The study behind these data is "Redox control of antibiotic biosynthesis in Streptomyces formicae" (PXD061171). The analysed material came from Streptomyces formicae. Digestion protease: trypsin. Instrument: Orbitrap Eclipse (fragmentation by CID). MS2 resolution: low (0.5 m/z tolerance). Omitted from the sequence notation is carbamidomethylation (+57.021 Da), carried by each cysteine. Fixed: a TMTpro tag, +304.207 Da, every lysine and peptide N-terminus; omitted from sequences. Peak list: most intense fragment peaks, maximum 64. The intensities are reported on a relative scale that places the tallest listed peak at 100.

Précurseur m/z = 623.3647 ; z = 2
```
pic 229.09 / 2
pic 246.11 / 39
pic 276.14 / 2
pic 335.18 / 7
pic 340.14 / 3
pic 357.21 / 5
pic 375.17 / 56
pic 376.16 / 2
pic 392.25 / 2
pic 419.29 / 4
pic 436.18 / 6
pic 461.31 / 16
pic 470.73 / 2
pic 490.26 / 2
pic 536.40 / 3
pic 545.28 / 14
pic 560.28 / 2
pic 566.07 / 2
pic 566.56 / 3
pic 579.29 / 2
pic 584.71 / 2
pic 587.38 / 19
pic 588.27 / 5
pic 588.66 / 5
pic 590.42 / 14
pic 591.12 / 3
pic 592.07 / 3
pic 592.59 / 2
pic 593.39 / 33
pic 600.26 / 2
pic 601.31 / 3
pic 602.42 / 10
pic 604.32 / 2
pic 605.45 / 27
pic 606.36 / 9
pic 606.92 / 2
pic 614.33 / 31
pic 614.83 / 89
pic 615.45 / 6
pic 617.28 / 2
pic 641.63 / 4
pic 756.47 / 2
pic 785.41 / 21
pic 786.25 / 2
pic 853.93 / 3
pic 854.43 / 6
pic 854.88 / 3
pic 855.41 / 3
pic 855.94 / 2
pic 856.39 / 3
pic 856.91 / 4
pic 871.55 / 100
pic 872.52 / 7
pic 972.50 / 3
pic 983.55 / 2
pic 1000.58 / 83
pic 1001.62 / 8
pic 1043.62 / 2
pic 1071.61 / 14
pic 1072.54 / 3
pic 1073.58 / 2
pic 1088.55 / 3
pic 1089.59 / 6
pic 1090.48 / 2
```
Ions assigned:
y2 +AR: 246.11
y3 +E: 375.17
y4 +D: 490.26
y7 +PVV: 785.41
b1 +R: 461.31
b4 +PVV: 756.47
b5 +D: 871.55
b6 +E: 1000.58
b7 +A: 1071.61
y2-NH3: 229.09
y3-H2O: 357.21
b5-NH3: 854.43
b6-NH3: 983.55
precursor-H2O++: 614.83
y3 isotope: 376.16
y7 isotope: 786.25
b5 isotope: 872.52
b6 isotope: 1001.62
b7 isotope: 1072.54
Suggested sequence: RPVVDEAR
P(correct): 95%
Chemical formula: C47[13C]7H93N15[15N]2O16
Calculated mass: 1244.7162 Da
Precursor error: -1.1 ppm
Share of listed intensity explained: 63%
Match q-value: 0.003
Neutral mass: 1244.715 Da
Order not shown by the fragments: P2-V4